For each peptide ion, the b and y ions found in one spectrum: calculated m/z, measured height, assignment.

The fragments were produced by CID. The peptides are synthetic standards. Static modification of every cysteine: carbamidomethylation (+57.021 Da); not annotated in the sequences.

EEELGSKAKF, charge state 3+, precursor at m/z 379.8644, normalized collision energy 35
(147.594, 1%) y_2 2+
(166.086, 6%) y_1
(183.113, 1%) y_3 2+
(247.160, 1%) y_4 2+
(259.092, 1%) b_2
(290.676, 1%) y_5 2+
(294.181, 1%) y_2
(365.218, 4%) y_3
(375.729, 1%) y_7 2+
(387.187, 1%) b_7 2+
(388.135, 1%) b_3
(422.706, 1%) b_8 2+
(440.250, 100%) y_8 2+
(486.753, 5%) b_9 2+
(493.313, 1%) y_4
(501.219, 1%) b_4
(504.772, 1%) y_9 2+
(558.241, 1%) b_5
(580.345, 3%) y_5
(637.367, 5%) y_6
(645.273, 1%) b_6
(750.451, 1%) y_7
(844.405, 1%) b_8

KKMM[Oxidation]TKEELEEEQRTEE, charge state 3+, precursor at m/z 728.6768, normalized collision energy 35
(257.197, 4%) b_2
(268.140, 1%) b_4 2+
(277.103, 3%) y_2
(378.151, 7%) y_3
(382.712, 4%) b_6 2+
(388.238, 5%) b_3
(396.180, 1%) y_6 2+
(447.233, 6%) b_7 2+
(460.701, 1%) y_7 2+
(511.754, 22%) b_8 2+
(525.223, 5%) y_8 2+
(534.252, 32%) y_4
(535.273, 12%) b_4
(568.296, 52%) b_9 2+
(581.765, 18%) y_9 2+
(632.817, 66%) b_10 2+
(646.286, 27%) y_10 2+
(662.310, 72%) y_5
(697.339, 61%) b_11 2+
(710.807, 44%) y_11 2+
(761.860, 29%) b_12 2+
(764.416, 11%) b_6
(774.855, 10%) y_12 2+
(791.353, 50%) y_6
(825.889, 26%) b_13 2+
(893.458, 5%) b_7
(898.896, 16%) y_14 2+
(903.940, 29%) b_14 2+
(920.396, 78%) y_7
(954.464, 30%) b_15 2+
(964.417, 100%) y_15 2+
(1018.985, 67%) b_16 2+
(1022.501, 11%) b_8
(1028.464, 83%) y_16 2+
(1049.438, 48%) y_8
(1135.585, 4%) b_9
(1162.522, 17%) y_9
(1264.628, 3%) b_10
(1291.565, 8%) y_10
(1393.670, 1%) b_11
(1420.607, 5%) y_11
(1522.713, 1%) b_12
(1548.702, 1%) y_12
(1649.750, 1%) y_13
(1650.771, 1%) b_13

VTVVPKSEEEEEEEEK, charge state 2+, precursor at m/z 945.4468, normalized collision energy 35
(276.155, 1%) y_2
(300.192, 3%) b_3
(399.260, 4%) b_4
(405.198, 1%) y_3
(485.266, 1%) b_9 2+
(496.313, 1%) b_5
(525.709, 1%) y_8 2+
(534.241, 4%) y_4
(549.787, 1%) b_10 2+
(590.230, 1%) y_9 2+
(614.309, 1%) b_11 2+
(624.408, 1%) b_6
(663.283, 3%) y_5
(678.830, 1%) b_12 2+
(697.794, 5%) y_11 2+
(711.440, 1%) b_7
(743.351, 1%) b_13 2+
(746.320, 90%) y_12 2+
(792.326, 4%) y_6
(795.854, 24%) y_13 2+
(807.873, 1%) b_14 2+
(840.483, 2%) b_8
(845.389, 9%) y_14 2+
(872.394, 1%) b_15 2+
(895.913, 6%) y_15 2+
(921.368, 6%) y_7
(969.525, 1%) b_9
(1050.411, 6%) y_8
(1098.568, 2%) b_10
(1179.453, 5%) y_9
(1227.610, 3%) b_11
(1266.486, 22%) y_10
(1356.653, 4%) b_12
(1394.581, 4%) y_11
(1485.696, 3%) b_13
(1491.633, 100%) y_12
(1590.702, 3%) y_13
(1614.738, 5%) b_14
(1689.770, 1%) y_14
(1743.781, 2%) b_15
(1790.818, 1%) y_15

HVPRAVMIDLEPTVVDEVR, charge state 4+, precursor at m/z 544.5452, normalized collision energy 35
(164.101, 1%) b_4 3+
(175.119, 2%) y_1
(187.780, 1%) b_5 3+
(202.119, 1%) y_3 2+
(220.803, 1%) b_6 3+
(237.135, 9%) b_2
(259.632, 1%) y_4 2+
(274.187, 17%) y_2
(281.166, 1%) b_5 2+
(302.178, 1%) b_8 3+
(309.166, 8%) y_5 2+
(334.187, 1%) b_3
(340.520, 1%) b_9 3+
(358.701, 8%) y_6 2+
(396.221, 2%) b_7 2+
(403.230, 6%) y_3
(409.224, 1%) y_7 2+
(421.229, 10%) b_11 3+
(452.763, 5%) b_8 2+
(453.580, 3%) b_12 3+
(457.751, 100%) y_8 2+
(487.262, 19%) b_13 3+
(510.276, 22%) b_9 2+
(518.257, 39%) y_4
(520.285, 15%) b_14 3+
(522.272, 3%) y_9 2+
(553.308, 5%) b_15 3+
(561.326, 1%) b_5
(566.818, 30%) b_10 2+
(578.814, 1%) y_10 2+
(591.650, 1%) b_16 3+
(614.664, 1%) y_16 3+
(617.325, 57%) y_5
(631.340, 91%) b_11 2+
(634.664, 1%) b_17 3+
(636.328, 1%) y_11 2+
(660.394, 1%) b_6
(667.687, 4%) b_18 3+
(679.866, 1%) b_12 2+
(680.038, 1%) y_18 3+
(692.870, 1%) y_12 2+
(716.394, 9%) y_6
(730.390, 21%) b_13 2+
(758.390, 1%) y_13 2+
(779.924, 25%) b_14 2+
(791.435, 1%) b_7
(807.924, 1%) y_14 2+
(817.441, 2%) y_7
(829.458, 4%) b_15 2+
(843.443, 1%) y_15 2+
(886.972, 1%) b_16 2+
(904.519, 1%) b_8
(914.494, 6%) y_8
(921.493, 1%) y_16 2+
(951.493, 1%) b_17 2+
(1019.545, 1%) b_9
(1019.554, 1%) y_18 2+
(1043.537, 1%) y_9
(1132.630, 1%) b_10
(1261.672, 1%) b_11

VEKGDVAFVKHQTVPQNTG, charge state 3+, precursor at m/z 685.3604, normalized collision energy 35
(229.118, 1%) b_2
(265.134, 1%) b_5 2+
(291.130, 1%) y_3
(350.187, 1%) b_7 2+
(357.213, 3%) b_3
(414.235, 1%) b_4
(419.188, 1%) y_4
(473.256, 1%) b_9 2+
(491.241, 1%) y_9 2+
(516.241, 37%) y_5
(529.262, 2%) b_5
(537.303, 1%) b_10 2+
(555.289, 1%) y_10 2+
(604.823, 2%) y_11 2+
(605.833, 2%) b_11 2+
(615.310, 3%) y_6
(628.330, 5%) b_6
(669.862, 4%) b_12 2+
(678.357, 1%) y_12 2+
(699.367, 2%) b_7
(713.875, 1%) y_13 2+
(716.357, 1%) y_7
(720.386, 4%) b_13 2+
(763.410, 1%) y_14 2+
(769.920, 100%) b_14 2+
(818.446, 3%) b_15 2+
(820.923, 1%) y_15 2+
(844.416, 2%) y_8
(846.436, 3%) b_8
(849.434, 9%) y_16 2+
(882.476, 8%) b_16 2+
(913.481, 14%) y_17 2+
(939.497, 10%) b_17 2+
(945.504, 4%) b_9
(978.003, 1%) y_18 2+
(981.475, 3%) y_9
(1073.599, 1%) b_10
(1109.570, 1%) y_10
(1208.638, 1%) y_11
(1210.658, 1%) b_11
(1355.707, 1%) y_12
(1538.833, 1%) b_14

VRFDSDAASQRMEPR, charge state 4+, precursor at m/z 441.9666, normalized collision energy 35
(175.119, 1%) y_1
(201.111, 1%) y_3 2+
(202.126, 1%) b_3 2+
(230.123, 1%) y_5 3+
(256.177, 2%) b_2
(259.640, 1%) b_4 2+
(266.631, 1%) y_4 2+
(272.172, 6%) y_2
(301.820, 4%) y_7 3+
(303.156, 6%) b_5 2+
(325.499, 9%) y_8 3+
(344.682, 1%) y_5 2+
(360.669, 25%) b_6 2+
(387.521, 7%) y_10 3+
(396.188, 25%) b_7 2+
(401.214, 1%) y_3
(403.245, 1%) b_3
(408.711, 23%) y_6 2+
(416.531, 3%) y_11 3+
(431.706, 5%) b_8 2+
(452.227, 100%) y_7 2+
(454.874, 1%) y_12 3+
(475.222, 2%) b_9 2+
(487.745, 79%) y_8 2+
(503.897, 2%) y_13 3+
(518.272, 5%) b_4
(523.264, 23%) y_9 2+
(530.916, 1%) b_14 3+
(532.255, 1%) y_4
(539.252, 1%) b_10 2+
(555.930, 1%) y_14 3+
(605.304, 4%) b_5
(617.302, 1%) b_11 2+
(624.294, 2%) y_11 2+
(681.807, 1%) y_12 2+
(682.822, 1%) b_12 2+
(688.356, 1%) y_5
(720.331, 9%) b_6
(747.344, 1%) b_13 2+
(755.341, 1%) y_13 2+
(791.368, 4%) b_7
(816.414, 1%) y_6
(833.392, 1%) y_14 2+
(862.405, 1%) b_8
(903.447, 1%) y_7
(949.437, 1%) b_9

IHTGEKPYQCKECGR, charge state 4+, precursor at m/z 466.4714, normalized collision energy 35
(175.119, 1%) y_1
(196.589, 1%) y_3 2+
(205.113, 1%) b_4 2+
(217.108, 1%) y_5 3+
(232.140, 1%) y_2
(251.150, 18%) b_2
(255.141, 1%) b_7 3+
(261.110, 1%) y_4 2+
(270.451, 1%) y_6 3+
(309.496, 1%) b_8 3+
(313.137, 1%) y_7 3+
(325.158, 2%) y_5 2+
(333.682, 1%) b_6 2+
(352.182, 2%) b_9 3+
(352.198, 2%) b_3
(367.492, 1%) y_8 3+
(382.208, 1%) b_7 2+
(392.171, 3%) y_3
(405.173, 3%) y_6 2+
(409.219, 1%) b_4
(448.224, 1%) b_11 3+
(469.203, 1%) y_7 2+
(485.555, 2%) y_11 3+
(491.238, 1%) b_12 3+
(504.562, 16%) y_12 3+
(521.214, 5%) y_4
(527.769, 1%) b_9 2+
(538.245, 100%) y_13 3+
(538.262, 100%) b_5
(544.582, 1%) b_13 3+
(550.734, 4%) y_8 2+
(563.589, 1%) b_14 3+
(583.931, 8%) y_14 3+
(599.261, 25%) y_9 2+
(607.785, 1%) b_10 2+
(649.309, 2%) y_5
(663.308, 3%) y_10 2+
(666.357, 1%) b_6
(671.832, 1%) b_11 2+
(727.829, 1%) y_11 2+
(736.354, 1%) b_12 2+
(756.340, 1%) y_12 2+
(763.410, 1%) b_7
(806.864, 1%) y_13 2+
(809.339, 1%) y_6
(844.880, 1%) b_14 2+
(926.473, 1%) b_8
(937.398, 1%) y_7
(1054.532, 1%) b_9
(1100.461, 1%) y_8
(1197.514, 1%) y_9

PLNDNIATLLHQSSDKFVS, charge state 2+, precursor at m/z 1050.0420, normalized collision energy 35
(325.187, 1%) b_3
(352.187, 1%) y_3
(440.214, 7%) b_4
(480.282, 3%) y_4
(554.257, 2%) b_5
(574.291, 1%) y_10 2+
(595.309, 1%) y_5
(667.341, 6%) b_6
(681.357, 1%) y_12 2+
(682.341, 1%) y_6
(709.375, 1%) b_13 2+
(716.875, 1%) y_13 2+
(738.378, 3%) b_7
(769.373, 4%) y_7
(773.417, 1%) y_14 2+
(810.405, 3%) b_15 2+
(830.439, 3%) y_15 2+
(839.426, 2%) b_8
(874.452, 15%) b_16 2+
(887.952, 1%) y_16 2+
(897.431, 2%) y_8
(944.974, 8%) y_17 2+
(947.987, 37%) b_17 2+
(952.510, 3%) b_9
(997.521, 100%) b_18 2+
(1001.516, 1%) y_18 2+
(1034.490, 7%) y_9
(1065.594, 3%) b_10
(1147.574, 9%) y_10
(1202.653, 8%) b_11
(1260.658, 5%) y_11
(1330.711, 6%) b_12
(1361.706, 7%) y_12
(1417.743, 3%) b_13
(1432.743, 10%) y_13
(1504.775, 1%) b_14
(1545.827, 1%) y_14
(1619.802, 5%) b_15
(1659.870, 4%) y_15
(1747.897, 1%) b_16
(1774.897, 1%) y_16
(1888.940, 1%) y_17

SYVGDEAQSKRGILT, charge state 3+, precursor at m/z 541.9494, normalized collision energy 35
(233.150, 1%) y_2
(251.103, 10%) b_2
(280.182, 1%) y_5 2+
(344.229, 1%) y_6 2+
(346.234, 1%) y_3
(350.171, 3%) b_3
(387.745, 1%) y_7 2+
(403.255, 1%) y_4
(407.193, 1%) b_4
(451.775, 1%) y_8 2+
(487.293, 1%) y_9 2+
(522.219, 1%) b_5
(533.246, 5%) b_10 2+
(551.814, 1%) y_10 2+
(559.356, 1%) y_5
(609.328, 3%) y_11 2+
(611.297, 1%) b_11 2+
(637.839, 46%) y_12 2+
(639.807, 1%) b_12 2+
(651.262, 1%) b_6
(687.373, 100%) y_13 2+
(687.451, 100%) y_6
(696.349, 1%) b_13 2+
(722.299, 1%) b_7
(752.891, 2%) b_14 2+
(768.904, 1%) y_14 2+
(774.483, 1%) y_7
(850.358, 1%) b_8
(902.542, 1%) y_8
(973.579, 1%) y_9

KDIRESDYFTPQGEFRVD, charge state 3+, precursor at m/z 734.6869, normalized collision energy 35
(233.113, 1%) y_2
(244.129, 1%) b_2
(257.161, 1%) b_4 2+
(333.166, 1%) y_5 2+
(357.213, 1%) b_3
(365.198, 1%) b_6 2+
(389.214, 3%) y_3
(422.712, 7%) b_7 2+
(425.706, 1%) y_7 2+
(474.233, 100%) y_8 2+
(504.243, 3%) b_8 2+
(513.314, 2%) b_4
(524.757, 20%) y_9 2+
(536.283, 14%) y_4
(577.777, 25%) b_9 2+
(598.291, 2%) y_10 2+
(628.301, 94%) b_10 2+
(642.357, 3%) b_5
(665.325, 4%) y_5
(676.828, 3%) b_11 2+
(679.822, 2%) y_11 2+
(722.347, 28%) y_6
(729.389, 1%) b_6
(737.336, 1%) y_12 2+
(740.857, 3%) b_12 2+
(769.368, 4%) b_13 2+
(780.852, 1%) y_13 2+
(833.889, 13%) b_14 2+
(844.416, 8%) b_7
(845.373, 4%) y_14 2+
(850.405, 11%) y_7
(907.423, 4%) b_15 2+
(923.424, 1%) y_15 2+
(947.458, 87%) y_8
(979.966, 16%) y_16 2+
(985.474, 5%) b_16 2+
(1007.479, 6%) b_8
(1035.008, 1%) b_17 2+
(1037.479, 14%) y_17 2+
(1048.506, 11%) y_9
(1154.548, 11%) b_9
(1195.574, 2%) y_10
(1255.595, 21%) b_10
(1352.648, 1%) b_11
(1358.638, 2%) y_11
(1473.664, 1%) y_12
(1560.697, 1%) y_13
(1689.739, 1%) y_14